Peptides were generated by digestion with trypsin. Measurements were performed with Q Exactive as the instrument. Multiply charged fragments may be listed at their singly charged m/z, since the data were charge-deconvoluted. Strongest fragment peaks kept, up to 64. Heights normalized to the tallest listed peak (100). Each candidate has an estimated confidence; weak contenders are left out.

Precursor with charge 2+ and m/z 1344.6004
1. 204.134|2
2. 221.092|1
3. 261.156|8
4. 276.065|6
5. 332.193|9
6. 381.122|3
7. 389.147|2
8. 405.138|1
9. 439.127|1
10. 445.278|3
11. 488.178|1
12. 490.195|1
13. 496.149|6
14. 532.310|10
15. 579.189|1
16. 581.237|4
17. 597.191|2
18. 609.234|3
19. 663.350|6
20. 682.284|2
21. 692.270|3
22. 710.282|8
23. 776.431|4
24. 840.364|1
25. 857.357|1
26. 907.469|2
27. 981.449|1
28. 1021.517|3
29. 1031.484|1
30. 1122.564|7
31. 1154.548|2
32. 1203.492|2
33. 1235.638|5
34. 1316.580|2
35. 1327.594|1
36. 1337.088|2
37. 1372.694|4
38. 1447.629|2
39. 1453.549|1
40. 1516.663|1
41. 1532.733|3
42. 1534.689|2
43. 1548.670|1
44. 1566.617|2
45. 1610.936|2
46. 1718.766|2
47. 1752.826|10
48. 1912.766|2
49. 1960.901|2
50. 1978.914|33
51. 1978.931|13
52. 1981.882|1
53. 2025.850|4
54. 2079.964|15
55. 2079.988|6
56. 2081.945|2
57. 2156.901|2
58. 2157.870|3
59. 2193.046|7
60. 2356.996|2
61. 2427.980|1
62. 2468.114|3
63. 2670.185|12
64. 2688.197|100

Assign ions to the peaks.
{"y_2": 204.134, "b_2": 221.092, "y_3": 261.156, "internal C[+57.0215]D": 276.065, "y_4": 332.193, "b_3": 381.122, "internal C[+57.0215]DI": 389.147, "internal YC[+57.0215]D": 439.127, "y_5": 445.278, "internal C[+57.0215]DIT": 490.195, "b_4": 496.149, "y_6": 532.310, "a_5": 581.237, "b_5": 609.234, "y_7": 663.350, "a_6": 682.284, "b_6-H2O": 692.270, "b_6": 710.282, "y_8": 776.431, "y_9": 907.469, "y_18-NH3 2+": 981.449, "y_10": 1021.517, "y_19-H2O 2+": 1031.484, "y_11": 1122.564, "y_21 2+": 1154.548, "y_12": 1235.638, "y_13": 1372.694, "b_12": 1453.549, "y_14": 1532.733, "b_13": 1566.617, "y_16": 1752.826, "b_16": 1912.766, "y_18-H2O": 1960.901, "y_18": 1978.914, "b_17": 2025.850, "y_19": 2079.964, "b_18": 2156.901, "y_20": 2193.046, "b_20": 2356.996, "y_22": 2468.114, "precursor": 2688.197}

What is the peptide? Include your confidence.
GYC[+57.0215]DITPEGYC[+57.0215]HLTNMLMSLAGGK
Confidence in the match: very strong

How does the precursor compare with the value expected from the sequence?
We calculate m/z 1344.5999, so the error is +0.4 ppm.

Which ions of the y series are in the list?
y2, y3, y4, y5, y6, y7, y8, y9, y10, y11, y12, y13, y14, y16, y18, y19, y20, y21 and y22.